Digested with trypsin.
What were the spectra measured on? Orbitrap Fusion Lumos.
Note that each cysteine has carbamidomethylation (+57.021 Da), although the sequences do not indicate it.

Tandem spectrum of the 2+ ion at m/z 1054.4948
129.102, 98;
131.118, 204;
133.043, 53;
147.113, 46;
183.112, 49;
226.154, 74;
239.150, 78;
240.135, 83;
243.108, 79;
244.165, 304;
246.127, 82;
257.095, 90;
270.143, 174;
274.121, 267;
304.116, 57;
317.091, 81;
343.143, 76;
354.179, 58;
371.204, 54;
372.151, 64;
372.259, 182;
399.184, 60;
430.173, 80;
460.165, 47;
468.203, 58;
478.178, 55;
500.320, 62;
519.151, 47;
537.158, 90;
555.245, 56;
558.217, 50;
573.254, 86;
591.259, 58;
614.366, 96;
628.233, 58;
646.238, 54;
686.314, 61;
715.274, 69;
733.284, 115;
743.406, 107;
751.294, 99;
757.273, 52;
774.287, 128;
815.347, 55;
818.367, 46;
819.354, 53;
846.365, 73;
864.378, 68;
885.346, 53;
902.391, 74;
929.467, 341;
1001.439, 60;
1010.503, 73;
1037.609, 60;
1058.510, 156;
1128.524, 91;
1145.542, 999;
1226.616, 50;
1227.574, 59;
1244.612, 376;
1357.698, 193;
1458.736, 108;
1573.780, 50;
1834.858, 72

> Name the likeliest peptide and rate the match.
LCSSSDTLVSEGEENQKPK
Confidence: 0.99

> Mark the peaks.
m/z 129.102: y1-H2O
m/z 133.043: immonium C(cam)
m/z 147.113: y1
m/z 226.154: y2-H2O
m/z 243.108: internal NQ
m/z 244.165: y2
m/z 246.127: a2
m/z 274.121: b2
m/z 304.116: internal SDT
m/z 343.143: b3-H2O
m/z 371.204: internal NQK
m/z 372.151: internal ENQ
m/z 372.259: y3
m/z 430.173: b4-H2O
m/z 500.320: y4
m/z 614.366: y5
m/z 733.284: b7-H2O
m/z 743.406: y6
m/z 751.294: b7
m/z 846.365: b8-H2O
m/z 864.378: b8
m/z 929.467: y8
m/z 1058.510: y9
m/z 1128.524: y10-NH3
m/z 1145.542: y10
m/z 1226.616: y11-H2O
m/z 1227.574: y11-NH3
m/z 1244.612: y11
m/z 1357.698: y12
m/z 1458.736: y13
m/z 1573.780: y14
m/z 1834.858: y17

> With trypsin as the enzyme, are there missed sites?
Missed sites: 0.

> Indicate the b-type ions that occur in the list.
b2, b7 and b8.

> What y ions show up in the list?
y1, y2, y3, y4, y5, y6, y8, y9, y10, y11, y12, y13, y14 and y17.